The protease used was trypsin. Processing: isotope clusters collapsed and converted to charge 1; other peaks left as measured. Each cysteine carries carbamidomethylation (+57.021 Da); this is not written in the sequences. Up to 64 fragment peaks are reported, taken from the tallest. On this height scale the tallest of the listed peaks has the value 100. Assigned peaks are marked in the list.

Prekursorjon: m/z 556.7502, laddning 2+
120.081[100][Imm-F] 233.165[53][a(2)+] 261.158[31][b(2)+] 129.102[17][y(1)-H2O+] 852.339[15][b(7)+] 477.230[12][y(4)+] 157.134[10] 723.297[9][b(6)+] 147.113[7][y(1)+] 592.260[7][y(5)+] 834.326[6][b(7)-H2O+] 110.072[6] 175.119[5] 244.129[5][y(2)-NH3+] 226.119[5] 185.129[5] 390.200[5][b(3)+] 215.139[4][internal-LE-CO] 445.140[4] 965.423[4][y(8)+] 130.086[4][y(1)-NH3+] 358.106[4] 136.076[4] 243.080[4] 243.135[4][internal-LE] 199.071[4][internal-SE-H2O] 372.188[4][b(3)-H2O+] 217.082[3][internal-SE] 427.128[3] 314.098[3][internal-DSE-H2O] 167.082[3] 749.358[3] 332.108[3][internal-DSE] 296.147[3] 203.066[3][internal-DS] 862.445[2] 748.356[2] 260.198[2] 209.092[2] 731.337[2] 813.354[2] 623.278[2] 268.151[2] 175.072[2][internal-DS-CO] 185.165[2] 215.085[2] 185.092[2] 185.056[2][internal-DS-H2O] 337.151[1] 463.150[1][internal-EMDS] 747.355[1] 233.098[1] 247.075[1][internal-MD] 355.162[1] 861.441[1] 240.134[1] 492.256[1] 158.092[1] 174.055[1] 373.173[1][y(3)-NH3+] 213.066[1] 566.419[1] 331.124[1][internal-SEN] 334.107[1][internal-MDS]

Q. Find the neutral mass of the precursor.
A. Subtract 1.00728 from the m/z and multiply the result by 2: 1111.486 Da.

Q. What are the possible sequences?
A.
* FLEMDSENK (confidence 99%)

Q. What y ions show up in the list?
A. y1, y4, y5 and y8.

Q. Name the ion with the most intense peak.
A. m/z 120.081: Imm-F, the immonium ion of phenylalanine.

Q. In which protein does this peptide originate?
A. Glycine cleavage system H protein (LOC118272938, A0A9R0D9Q7, Spodoptera frugiperda), residues 160 to 168; it is shared, with other genes numbering 1.

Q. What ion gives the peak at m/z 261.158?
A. m/z 261.158, ion b(2)+, the first 2 residues (FL), charge 1+.